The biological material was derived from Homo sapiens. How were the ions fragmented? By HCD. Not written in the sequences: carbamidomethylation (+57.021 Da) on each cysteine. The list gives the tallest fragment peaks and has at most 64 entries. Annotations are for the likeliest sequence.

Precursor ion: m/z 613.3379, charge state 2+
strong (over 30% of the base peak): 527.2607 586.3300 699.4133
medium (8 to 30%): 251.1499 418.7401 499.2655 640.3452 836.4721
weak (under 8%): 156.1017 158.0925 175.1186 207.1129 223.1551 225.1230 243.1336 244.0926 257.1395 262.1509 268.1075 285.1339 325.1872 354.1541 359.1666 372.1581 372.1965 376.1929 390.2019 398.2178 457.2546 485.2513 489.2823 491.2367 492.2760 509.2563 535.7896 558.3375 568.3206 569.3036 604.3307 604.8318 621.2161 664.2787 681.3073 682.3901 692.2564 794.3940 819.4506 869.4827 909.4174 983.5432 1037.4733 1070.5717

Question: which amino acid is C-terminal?
R = arginine.

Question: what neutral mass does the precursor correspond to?
Neutral mass = 2 × (m/z − 1.00728) = 1224.661 Da.

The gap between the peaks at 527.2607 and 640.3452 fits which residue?
Gap: 113.0845 | Match: leucine or isoleucine (L/I) | Residue mass: 113.0841

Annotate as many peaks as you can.
156.10: b1; 158.09: y1-NH3; 175.12: y1; 223.16: int HL-CO; 225.12: b2-H2O; 243.13: b2; 251.15: int HL; 257.14: int FH-CO; 262.15: y2; 285.13: int FH; 325.19: int PIN; 359.17: y3-NH3; 376.19: y3; 390.20: b3; 398.22: int FHL; 418.74: y7++; 485.25: int SFHL; 489.28: y4; 492.28: y8++; 499.27: a4; 527.26: b4; 535.79: y9++; 568.32: y5-H2O; 569.30: y5-NH3; 586.33: y5; 604.33: precursor-H2O++; 604.83: precursor-H2O++ iso1; 640.35: b5; 682.39: y6-NH3; 699.41: y6; 819.45: y7-NH3; 836.47: y7; 983.54: y8; 1070.57: y9

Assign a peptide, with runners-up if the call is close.
#1 [Acetyl]-ISFHLPINSR [very strong]

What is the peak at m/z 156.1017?
m/z 156.1017 represents b1, namely the first residue (I), charge 1+.

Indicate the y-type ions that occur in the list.
y1, y2, y3, y4, y5, y6, y7, y8 and y9.

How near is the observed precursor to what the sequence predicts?
Calc. m/z 613.3380, error -0.2 ppm.